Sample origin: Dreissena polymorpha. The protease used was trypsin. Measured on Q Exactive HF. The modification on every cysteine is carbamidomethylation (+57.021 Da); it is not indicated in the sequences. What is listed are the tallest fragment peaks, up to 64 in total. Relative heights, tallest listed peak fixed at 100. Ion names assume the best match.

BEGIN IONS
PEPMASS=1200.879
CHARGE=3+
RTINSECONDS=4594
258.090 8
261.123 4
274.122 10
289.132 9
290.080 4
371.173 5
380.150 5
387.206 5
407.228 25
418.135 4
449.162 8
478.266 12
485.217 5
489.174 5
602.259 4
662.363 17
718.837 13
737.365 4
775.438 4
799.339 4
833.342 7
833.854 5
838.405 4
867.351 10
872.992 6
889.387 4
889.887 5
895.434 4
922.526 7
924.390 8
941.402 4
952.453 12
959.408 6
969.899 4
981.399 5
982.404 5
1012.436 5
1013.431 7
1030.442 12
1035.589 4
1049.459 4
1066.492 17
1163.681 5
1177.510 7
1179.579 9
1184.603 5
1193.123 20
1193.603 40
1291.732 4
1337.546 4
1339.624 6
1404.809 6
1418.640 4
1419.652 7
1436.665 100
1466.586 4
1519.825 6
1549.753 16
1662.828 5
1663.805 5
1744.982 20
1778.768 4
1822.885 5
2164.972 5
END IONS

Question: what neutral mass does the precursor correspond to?
3599.615 Da; that is (m/z − 1.00728) times 3.

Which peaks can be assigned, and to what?
y3 +PYK (407.228) | y4 +A (478.266) | y6 +CV (737.365) | y7 +T (838.405) | y8 +G (895.434) | y9 +G (952.453) | y10 +N (1066.492) | y11 +L (1179.579) | y12 +C (1339.624) | y13 +P (1436.665) | y13++ (718.837) | y14 +L (1549.753) | y15 +I (1662.828) | y16 +C (1822.885) | b2 +CK (289.132) | b3 +C (449.162) | b7 (867.351) | b9 +GG (981.399) | b11 +PV (1177.510) | b12 +C (1337.546) | b13 +E (1466.586) | b15++ +QA (833.342) | b16 +L (1778.768) | b16++ (889.887) | b17++ +C (969.899) | b19 +IL (2164.972) | y10-NH3 (1049.459) | y13-H2O (1418.640) | y13-NH3 (1419.652) | int. CP (258.090) | int. PY (261.123) | int. LC (274.122) | int. CE (290.080) | int. LPC (371.173) | int. LCI (387.206) | int. PCLN (485.217) | int. CEQA (489.174) | b9 M+1 (982.404)

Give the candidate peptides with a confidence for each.
- CKCPTGYGGPVCEQALCILPCLNGGTCVAPYK, probability 99%

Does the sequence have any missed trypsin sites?
The number of missed sites is 1: after K2.

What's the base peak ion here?
The peak at m/z 1436.665 is the ion y13, which here means the last 13 residues (PCLNGGTCVAPYK), charge 1+.

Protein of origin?
Sushi, von Willebrand factor type A, EGF and pentraxin domain-containing protein 1 (DPMN_082738, A0A9D3Y9T2), residues 3580 to 3611.